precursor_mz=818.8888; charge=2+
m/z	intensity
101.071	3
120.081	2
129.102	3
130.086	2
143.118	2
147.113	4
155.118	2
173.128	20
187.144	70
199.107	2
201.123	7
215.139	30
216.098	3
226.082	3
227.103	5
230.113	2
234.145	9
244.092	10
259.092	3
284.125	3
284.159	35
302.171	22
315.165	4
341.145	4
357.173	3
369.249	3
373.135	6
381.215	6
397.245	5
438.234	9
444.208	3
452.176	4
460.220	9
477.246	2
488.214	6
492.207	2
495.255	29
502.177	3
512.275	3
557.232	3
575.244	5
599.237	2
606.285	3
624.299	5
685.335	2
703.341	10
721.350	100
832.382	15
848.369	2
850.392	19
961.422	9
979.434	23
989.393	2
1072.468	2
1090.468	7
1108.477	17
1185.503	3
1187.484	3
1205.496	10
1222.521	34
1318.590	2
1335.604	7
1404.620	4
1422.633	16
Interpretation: TLSINEEEPEGGFSK
Est. probability: 0.99
Other contenders: -
Molecular formula: C70H109N17O28 | Precursor error: +0.2 ppm | Backbone bonds with an ion: 13 of 14 | Residues the ladder does not order: T1-L2
Annotated peaks:
101.071	3	none
120.081	2	Imm-F
129.102	3	y1-H2O
130.086	2	y1-NH3
143.118	2	none
147.113	4	y1
155.118	2	none
173.128	20	internal LS-CO
187.144	70	a2
199.107	2	internal EP-CO
201.123	7	internal LS
215.139	30	b2
216.098	3	internal NE-CO
226.082	3	internal NE-H2O
227.103	5	internal EP
230.113	2	none
234.145	9	y2
244.092	10	internal NE
259.092	3	internal EE
284.125	3	internal PEG
284.159	35	b3-H2O
302.171	22	b3
315.165	4	internal SIN
341.145	4	internal PEGG
357.173	3	none
369.249	3	none
373.135	6	internal NEE
381.215	6	y3
397.245	5	b4-H2O
438.234	9	y4
444.208	3	internal SINE
452.176	4	none
460.220	9	none
477.246	2	y5-H2O
488.214	6	internal PEGGF
492.207	2	none
495.255	29	y5
502.177	3	internal NEEE
512.275	3	b5-NH3
557.232	3	none
575.244	5	internal PEGGFS
599.237	2	none
606.285	3	y6-H2O
624.299	5	y6
685.335	2	none
703.341	10	y7-H2O
721.350	100	y7
832.382	15	y8-H2O
848.369	2	none
850.392	19	y8
961.422	9	y9-H2O
979.434	23	y9
989.393	2	none
1072.468	2	none
1090.468	7	y10-H2O
1108.477	17	y10
1185.503	3	none
1187.484	3	none
1205.496	10	y11-NH3
1222.521	34	y11
1318.590	2	none
1335.604	7	y12
1404.620	4	y13-H2O
1422.633	16	y13

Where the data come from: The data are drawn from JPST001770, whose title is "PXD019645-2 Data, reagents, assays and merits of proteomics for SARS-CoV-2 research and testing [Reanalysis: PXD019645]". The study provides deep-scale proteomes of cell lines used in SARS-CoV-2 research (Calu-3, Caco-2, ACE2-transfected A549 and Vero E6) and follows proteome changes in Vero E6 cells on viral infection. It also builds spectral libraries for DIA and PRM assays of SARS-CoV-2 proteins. The digesting enzyme was trypsin. Instrument: Orbitrap Fusion Lumos.